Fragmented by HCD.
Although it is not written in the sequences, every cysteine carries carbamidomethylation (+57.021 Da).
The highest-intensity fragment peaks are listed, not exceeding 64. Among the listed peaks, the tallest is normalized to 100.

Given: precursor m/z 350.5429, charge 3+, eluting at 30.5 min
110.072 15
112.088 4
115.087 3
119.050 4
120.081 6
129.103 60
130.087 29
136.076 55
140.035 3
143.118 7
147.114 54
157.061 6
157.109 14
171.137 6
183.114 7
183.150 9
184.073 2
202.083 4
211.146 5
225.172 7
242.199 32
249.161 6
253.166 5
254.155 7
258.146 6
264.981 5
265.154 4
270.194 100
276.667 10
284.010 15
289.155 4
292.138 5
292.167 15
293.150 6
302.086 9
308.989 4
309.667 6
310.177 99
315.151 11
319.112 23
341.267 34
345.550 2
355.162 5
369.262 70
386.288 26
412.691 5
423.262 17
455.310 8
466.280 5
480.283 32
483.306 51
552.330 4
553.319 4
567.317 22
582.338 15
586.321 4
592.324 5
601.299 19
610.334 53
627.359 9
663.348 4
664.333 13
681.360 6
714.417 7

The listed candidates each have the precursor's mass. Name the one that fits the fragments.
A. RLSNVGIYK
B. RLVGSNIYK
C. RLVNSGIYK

Answer: C

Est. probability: 99%
Fragment matches:
112.088	R-NH3 immonium
129.103	y1-H2O
130.087	y1-NH3
136.076	Y immonium
147.114	y1
184.073	int. NS-H2O
202.083	int. NS
242.199	a2
253.166	b2-NH3
258.146	int. SGI
270.194	b2
276.667	b5-H2O^2
292.167	y2-H2O
293.150	y2-NH3
310.177	y2
341.267	a3
369.262	b3
423.262	y3
455.310	a4
466.280	b4-NH3
480.283	y4
483.306	b4
552.330	b5-H2O
567.317	y5
610.334	b6-NH3
627.359	b6
663.348	y6-H2O
664.333	y6-NH3
681.360	y6